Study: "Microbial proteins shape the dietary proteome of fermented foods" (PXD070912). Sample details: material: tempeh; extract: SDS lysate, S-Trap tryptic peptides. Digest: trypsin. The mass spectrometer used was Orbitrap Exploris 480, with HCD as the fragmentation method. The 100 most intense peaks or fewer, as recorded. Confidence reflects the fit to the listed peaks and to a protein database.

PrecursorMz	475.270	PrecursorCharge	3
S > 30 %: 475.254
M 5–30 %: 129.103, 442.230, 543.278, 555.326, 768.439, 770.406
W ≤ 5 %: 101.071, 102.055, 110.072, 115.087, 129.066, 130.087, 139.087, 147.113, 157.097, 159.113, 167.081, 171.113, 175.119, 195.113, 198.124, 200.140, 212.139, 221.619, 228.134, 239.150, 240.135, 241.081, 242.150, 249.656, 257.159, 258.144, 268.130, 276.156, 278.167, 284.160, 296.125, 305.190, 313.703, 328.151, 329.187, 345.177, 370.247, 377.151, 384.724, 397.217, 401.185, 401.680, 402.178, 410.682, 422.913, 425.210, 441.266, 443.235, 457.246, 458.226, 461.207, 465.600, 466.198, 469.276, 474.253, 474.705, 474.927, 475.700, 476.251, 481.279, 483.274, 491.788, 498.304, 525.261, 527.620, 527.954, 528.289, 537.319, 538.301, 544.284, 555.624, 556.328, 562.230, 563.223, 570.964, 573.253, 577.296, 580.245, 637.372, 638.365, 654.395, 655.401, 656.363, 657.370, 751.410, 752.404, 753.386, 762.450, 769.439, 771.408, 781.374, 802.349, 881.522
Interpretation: LQAQ[Deamidated]TLSSRKYK (prob. 30%)
Measured neutral mass: 1422.788 Da
Marked peaks:
147.11  y1+
768.44  y6+
384.72  y6++
881.52  y7+
441.27  y7++
491.79  y8++
242.15  b2+
442.23  b4+
543.28  b5+
656.36  b6+
129.10  y1-H2O+
130.09  y1-NH3+
751.41  y6-NH3+
483.27  y8-NH3++
101.07  immonium Q
443.24  b4+ iso1
544.28  b5+ iso1
657.37  b6+ iso1
769.44  y6+ iso1